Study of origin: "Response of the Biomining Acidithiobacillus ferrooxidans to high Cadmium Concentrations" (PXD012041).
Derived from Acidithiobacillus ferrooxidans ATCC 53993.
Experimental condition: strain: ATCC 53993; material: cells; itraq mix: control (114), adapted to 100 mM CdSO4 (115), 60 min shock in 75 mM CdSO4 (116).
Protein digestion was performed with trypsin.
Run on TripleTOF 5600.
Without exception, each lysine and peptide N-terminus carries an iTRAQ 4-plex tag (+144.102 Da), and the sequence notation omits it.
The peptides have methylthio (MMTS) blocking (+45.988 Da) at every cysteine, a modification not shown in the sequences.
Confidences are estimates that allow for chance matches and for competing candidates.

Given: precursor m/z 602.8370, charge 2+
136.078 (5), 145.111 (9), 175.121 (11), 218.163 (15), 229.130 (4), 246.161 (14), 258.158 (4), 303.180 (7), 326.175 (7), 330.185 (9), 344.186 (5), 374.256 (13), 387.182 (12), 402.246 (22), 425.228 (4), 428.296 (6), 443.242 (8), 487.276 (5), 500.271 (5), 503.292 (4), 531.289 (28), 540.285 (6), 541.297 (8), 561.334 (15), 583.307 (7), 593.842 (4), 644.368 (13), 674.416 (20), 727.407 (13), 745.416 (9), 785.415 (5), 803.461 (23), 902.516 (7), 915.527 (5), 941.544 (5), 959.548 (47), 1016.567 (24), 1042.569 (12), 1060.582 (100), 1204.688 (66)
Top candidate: TGVEITITAR
Assignment confidence: 0.90
Modified residues: only the fixed ones; Elemental formula: C49[13C]3H93N14[15N]O17; Precursor mass error: -29.1 ppm; Matched intensity: 47%; Organism: Acidithiobacillus ferrooxidans
Annotated peaks: y1 = 175.121, a1 = 218.163, y2-NH3 = 229.130, b1 = 246.161, b2 = 303.180, a3 = 374.256, b3 = 402.246, a4 = 503.292, b4 = 531.289, y5 = 561.334, parent-H2O++ = 593.842, b5 = 644.368, y6 = 674.416, b6-H2O = 727.407, b6 = 745.416, y7 = 803.461, y8 = 902.516, b8-H2O = 941.544, b8 = 959.548